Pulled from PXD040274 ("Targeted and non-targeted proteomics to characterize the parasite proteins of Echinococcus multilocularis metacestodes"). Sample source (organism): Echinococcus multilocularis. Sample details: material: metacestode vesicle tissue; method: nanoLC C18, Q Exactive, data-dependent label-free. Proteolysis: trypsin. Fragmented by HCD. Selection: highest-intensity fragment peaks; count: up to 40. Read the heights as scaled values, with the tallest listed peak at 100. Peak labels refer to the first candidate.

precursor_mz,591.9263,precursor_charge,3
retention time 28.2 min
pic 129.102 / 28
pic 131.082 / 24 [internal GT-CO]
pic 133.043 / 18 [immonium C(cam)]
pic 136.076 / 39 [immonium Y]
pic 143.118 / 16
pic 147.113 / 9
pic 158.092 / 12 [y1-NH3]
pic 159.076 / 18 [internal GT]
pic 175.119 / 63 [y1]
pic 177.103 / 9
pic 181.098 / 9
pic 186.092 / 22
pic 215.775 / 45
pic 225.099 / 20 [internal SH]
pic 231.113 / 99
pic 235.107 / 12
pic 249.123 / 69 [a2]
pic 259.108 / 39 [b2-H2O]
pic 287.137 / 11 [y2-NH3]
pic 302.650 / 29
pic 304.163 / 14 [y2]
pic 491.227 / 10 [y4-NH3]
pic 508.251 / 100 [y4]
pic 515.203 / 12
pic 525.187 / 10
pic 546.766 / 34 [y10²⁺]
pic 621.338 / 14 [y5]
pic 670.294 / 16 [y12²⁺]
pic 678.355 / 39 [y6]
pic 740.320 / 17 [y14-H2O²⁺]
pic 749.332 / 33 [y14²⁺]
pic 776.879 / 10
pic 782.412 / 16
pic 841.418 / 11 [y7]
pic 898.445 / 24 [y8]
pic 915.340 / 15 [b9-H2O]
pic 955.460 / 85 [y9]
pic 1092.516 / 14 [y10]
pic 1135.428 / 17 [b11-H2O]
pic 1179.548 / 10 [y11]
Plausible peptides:
1. EFGTC(+57.02)SHGGYGLGFER	almost certain
PTMs: carbamidomethylation on C5; Matched intensity: 70%; Backbone bonds with an ion: 12 of 15; Residues whose order the peaks leave open: E1-F2, G3-T4, G13-F14